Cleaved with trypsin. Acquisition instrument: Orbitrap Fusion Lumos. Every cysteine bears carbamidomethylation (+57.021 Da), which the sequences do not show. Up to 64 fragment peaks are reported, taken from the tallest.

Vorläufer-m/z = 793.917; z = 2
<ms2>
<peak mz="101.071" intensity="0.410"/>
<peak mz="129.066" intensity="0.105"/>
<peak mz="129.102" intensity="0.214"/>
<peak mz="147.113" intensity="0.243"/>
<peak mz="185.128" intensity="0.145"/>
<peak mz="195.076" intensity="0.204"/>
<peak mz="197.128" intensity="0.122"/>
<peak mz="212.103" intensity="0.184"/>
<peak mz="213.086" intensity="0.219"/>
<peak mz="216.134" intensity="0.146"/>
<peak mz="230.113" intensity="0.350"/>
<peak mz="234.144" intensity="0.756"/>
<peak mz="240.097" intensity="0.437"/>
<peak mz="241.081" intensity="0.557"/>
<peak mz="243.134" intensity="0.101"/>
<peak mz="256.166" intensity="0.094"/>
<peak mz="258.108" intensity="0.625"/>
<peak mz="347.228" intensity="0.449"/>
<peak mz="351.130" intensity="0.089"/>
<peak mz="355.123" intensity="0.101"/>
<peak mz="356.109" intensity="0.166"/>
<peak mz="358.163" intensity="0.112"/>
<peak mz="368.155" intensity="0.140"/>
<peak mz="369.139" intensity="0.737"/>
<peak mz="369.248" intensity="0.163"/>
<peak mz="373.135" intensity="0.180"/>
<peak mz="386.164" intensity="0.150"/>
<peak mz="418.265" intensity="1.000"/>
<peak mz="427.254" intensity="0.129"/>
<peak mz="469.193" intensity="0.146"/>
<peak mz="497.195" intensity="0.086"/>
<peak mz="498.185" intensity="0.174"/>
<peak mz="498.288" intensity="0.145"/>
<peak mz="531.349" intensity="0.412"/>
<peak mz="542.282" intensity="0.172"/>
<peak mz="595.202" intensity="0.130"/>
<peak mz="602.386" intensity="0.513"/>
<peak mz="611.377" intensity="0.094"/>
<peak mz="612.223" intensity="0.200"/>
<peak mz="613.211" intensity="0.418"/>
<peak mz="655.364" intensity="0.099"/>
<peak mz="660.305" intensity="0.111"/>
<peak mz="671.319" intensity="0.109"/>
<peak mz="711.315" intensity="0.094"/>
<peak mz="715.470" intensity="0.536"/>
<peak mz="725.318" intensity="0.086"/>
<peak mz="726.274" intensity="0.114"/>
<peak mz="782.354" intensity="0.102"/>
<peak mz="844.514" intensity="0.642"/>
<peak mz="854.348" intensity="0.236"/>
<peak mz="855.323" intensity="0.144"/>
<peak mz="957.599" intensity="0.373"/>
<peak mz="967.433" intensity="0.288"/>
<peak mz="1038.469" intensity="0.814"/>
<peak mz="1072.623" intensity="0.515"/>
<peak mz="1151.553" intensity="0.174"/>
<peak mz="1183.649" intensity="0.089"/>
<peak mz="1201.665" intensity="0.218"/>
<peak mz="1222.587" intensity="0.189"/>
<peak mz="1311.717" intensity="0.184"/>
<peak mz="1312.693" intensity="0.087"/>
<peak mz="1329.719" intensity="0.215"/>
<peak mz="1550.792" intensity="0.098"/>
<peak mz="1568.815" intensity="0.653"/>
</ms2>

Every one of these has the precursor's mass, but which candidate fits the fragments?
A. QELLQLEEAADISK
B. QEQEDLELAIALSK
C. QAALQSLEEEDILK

B, namely QEQEDLELAIALSK. Matches among the b and y ions: 5 for A, 14 for B and 1 for C.

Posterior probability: 0.99
Marked peaks: y1 +K (147.113), y2 +S (234.144), y3 +L (347.228), y4 +A (418.265), y5 +I (531.349), y6 +A (602.386), y7 +L (715.470), y8 +E (844.514), y9 +L (957.599), y10 +D (1072.623), y11 +E (1201.665), y12 +Q (1329.719), b2 +QE (258.108), b3 +Q (386.164), y1-H2O (129.102), y2-H2O (216.134), y11-H2O (1183.649), y12-H2O (1311.717), y12-NH3 (1312.693), b2-H2O (240.097), b2-NH3 (241.081), b3-H2O (368.155), b3-NH3 (369.139), b4-H2O (497.195), b4-NH3 (498.185), b5-H2O (612.223), b5-NH3 (613.211), b7-H2O (854.348), b8-H2O (967.433), b9-H2O (1038.469), b10-H2O (1151.553), b11-H2O (1222.587), a1 (101.071), a2 (230.113), internal-LA (185.128), internal-LE (243.134), internal-AIA (256.166), internal-QED-H2O (355.123), internal-EDL (358.163), internal-LAIA (369.248), internal-QED (373.135), internal-LELA (427.254)